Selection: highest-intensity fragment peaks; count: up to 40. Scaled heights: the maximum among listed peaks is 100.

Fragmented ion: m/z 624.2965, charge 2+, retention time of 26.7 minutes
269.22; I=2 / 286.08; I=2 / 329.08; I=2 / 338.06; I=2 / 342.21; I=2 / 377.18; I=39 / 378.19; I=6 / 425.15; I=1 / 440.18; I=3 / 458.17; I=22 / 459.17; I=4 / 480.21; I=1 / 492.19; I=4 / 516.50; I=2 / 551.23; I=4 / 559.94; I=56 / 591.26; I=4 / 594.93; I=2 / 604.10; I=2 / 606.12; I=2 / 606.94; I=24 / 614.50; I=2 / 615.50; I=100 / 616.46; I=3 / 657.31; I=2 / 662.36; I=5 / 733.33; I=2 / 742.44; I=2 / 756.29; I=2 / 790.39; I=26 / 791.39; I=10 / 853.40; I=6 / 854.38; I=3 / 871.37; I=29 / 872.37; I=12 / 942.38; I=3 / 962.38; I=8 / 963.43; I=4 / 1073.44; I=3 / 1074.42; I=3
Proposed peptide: ERGDGAAVDAMR (0.99)
Modifications: none; Molecular formula: C48H82N18O19S; Calculated mass: 1246.5724 Da; Explained intensity: 87%; Bonds covered: 9 of 11; Taxon: Acidithiobacillus caldus; Precursor neutral mass: 1246.578 Da; Stretches of unproven order: G3-D4, G5-A6
Peak annotations:
ion	m/z
precursor-H2O++	615.50
y11++	559.94
y3	377.18
b9	871.37
y8	790.39
b4	458.17
b9 isotope	872.37
y8 isotope	791.39
y10	962.38
y3 isotope	378.19
b9-H2O	853.40
y6	662.36
y4	492.19
b4 isotope	459.17
y10 isotope	963.43
y5	591.26
b4-H2O	440.18
b10	942.38
b11	1073.44
b2	286.08
b7++	329.08
b2-NH3	269.22
b7	657.31
b8	756.29

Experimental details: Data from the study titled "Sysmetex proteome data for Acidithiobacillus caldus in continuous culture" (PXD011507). The analysed material came from Acidithiobacillus caldus. Experimental condition: strain: DSM 8584; genome: GCF_000175575.2; setting: axenic continuous culture, 38 °C; medium: Mackintosh basal salt medium with 5 mM potassium tetrathionate, pH 2.0. Protein digestion was performed with trypsin. Instrument used: LTQ Orbitrap Elite. Fragmentation used: CID. Expect fragment mass errors of up to 0.5 m/z.